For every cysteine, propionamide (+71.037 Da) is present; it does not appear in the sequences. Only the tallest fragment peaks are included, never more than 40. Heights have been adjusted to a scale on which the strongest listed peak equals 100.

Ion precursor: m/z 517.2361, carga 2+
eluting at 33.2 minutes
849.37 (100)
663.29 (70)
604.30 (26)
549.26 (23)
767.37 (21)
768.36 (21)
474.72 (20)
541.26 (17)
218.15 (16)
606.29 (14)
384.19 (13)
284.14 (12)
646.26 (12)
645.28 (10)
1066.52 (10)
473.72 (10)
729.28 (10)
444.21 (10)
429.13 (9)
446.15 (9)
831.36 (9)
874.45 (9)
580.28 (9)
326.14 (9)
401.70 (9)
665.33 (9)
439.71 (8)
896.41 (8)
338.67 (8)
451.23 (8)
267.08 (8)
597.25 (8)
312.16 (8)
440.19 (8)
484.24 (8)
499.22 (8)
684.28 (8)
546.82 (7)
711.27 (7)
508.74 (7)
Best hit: SPWNSEDAK 99%
Modifications: none; Calculated mass: 1032.4512 Da; Precursor error: +6.2 ppm; Share of listed intensity explained: 49%; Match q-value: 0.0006; From protein: Pyruvate dehydrogenase E1 component subunit beta, mitochondrial (PDHB, P11177); Cleavage: one end was not made by the enzyme; Order not fixed by the main ion series: S5-D7, A8-K9
Explained peaks:
y2: 218.15
internal PW: 284.14
y4-18: 444.21
internal NSED: 446.15
y8^2+: 473.72
y5: 549.26
y6-18: 645.28
y6-17: 646.26
y6: 663.29
internal PWNSED: 729.28
y7-18: 831.36
y7: 849.37

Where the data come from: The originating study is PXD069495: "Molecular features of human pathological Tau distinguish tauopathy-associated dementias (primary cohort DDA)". Source species: Homo sapiens. The sample: material: cerebral cortex; clinical group: chronic traumatic encephalopathy; extract: sarkosyl-insoluble fraction. Enzymatic digestion was performed using trypsin. Instrument: timsTOF Pro.